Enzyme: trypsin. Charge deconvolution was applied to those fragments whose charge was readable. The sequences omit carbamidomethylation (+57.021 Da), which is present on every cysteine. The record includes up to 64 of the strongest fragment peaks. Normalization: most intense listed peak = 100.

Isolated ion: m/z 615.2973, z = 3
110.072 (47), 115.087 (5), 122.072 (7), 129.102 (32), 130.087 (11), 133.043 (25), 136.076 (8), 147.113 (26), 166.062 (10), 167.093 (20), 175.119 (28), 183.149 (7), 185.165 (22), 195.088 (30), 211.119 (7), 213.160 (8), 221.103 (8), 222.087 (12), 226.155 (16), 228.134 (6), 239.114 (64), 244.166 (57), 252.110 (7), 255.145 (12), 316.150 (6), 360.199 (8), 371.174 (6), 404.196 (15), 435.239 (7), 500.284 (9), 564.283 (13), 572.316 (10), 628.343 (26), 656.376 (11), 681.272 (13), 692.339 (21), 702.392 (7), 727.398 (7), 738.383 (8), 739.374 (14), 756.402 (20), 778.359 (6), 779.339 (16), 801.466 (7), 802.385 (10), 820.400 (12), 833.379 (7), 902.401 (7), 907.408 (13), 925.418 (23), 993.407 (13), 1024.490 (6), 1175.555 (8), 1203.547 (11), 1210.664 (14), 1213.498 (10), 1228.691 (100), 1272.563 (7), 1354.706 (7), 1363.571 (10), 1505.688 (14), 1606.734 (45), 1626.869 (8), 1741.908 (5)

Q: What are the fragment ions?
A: y1 +R at 175.119, y3 +M(ox)L at 435.239, y4 +E at 564.283, y5 +Q at 692.339, y6 +Q at 820.400, b2 +IV at 213.160, b8 at 925.418, b9 +V at 1024.490, y4-CH4SO at 500.284, y5-CH4SO at 628.343, y6-CH4SO at 756.402, y6-H2O at 802.385, b8-H2O at 907.408, a2 at 185.165, imm. H at 110.072, imm. C(cam) at 133.043

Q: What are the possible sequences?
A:
  IVQHCGTEVQQEM(ox)LR - near certain, 99%

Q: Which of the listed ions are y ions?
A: y1, y3, y4, y5 and y6.